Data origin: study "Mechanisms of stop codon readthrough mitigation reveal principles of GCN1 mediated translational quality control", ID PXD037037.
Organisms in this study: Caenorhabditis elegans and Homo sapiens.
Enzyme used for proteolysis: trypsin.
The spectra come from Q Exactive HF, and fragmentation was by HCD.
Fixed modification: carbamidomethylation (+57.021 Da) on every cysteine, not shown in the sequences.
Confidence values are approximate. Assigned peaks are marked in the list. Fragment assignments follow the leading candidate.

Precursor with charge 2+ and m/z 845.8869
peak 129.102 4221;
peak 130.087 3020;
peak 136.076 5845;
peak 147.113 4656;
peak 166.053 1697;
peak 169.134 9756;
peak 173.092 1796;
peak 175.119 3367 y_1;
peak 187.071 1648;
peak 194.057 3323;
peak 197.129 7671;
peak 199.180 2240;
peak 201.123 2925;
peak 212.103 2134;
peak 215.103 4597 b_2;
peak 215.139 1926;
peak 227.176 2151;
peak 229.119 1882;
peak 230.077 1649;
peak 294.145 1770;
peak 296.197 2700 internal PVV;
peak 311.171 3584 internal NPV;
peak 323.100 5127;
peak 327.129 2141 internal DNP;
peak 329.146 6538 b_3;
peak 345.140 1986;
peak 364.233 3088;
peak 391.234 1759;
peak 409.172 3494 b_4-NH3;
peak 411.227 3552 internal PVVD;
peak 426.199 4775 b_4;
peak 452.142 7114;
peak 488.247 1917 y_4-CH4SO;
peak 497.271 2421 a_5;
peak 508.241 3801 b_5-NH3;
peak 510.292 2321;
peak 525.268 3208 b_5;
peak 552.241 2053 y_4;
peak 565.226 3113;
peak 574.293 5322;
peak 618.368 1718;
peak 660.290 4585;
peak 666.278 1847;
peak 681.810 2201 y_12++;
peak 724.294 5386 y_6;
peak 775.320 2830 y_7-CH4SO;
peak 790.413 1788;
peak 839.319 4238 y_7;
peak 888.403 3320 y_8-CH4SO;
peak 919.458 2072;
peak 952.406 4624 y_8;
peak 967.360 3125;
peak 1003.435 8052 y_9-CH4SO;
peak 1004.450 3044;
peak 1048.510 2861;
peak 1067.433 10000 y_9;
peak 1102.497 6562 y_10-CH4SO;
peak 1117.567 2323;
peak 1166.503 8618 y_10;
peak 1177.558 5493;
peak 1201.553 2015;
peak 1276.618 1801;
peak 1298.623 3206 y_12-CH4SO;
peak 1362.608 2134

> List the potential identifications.
VDNPVVDLDGDEM(ox)TR
Match probability: 0.99

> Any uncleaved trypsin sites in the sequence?
Zero.

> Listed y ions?
y1, y4, y6, y7, y8, y9, y10 and y12.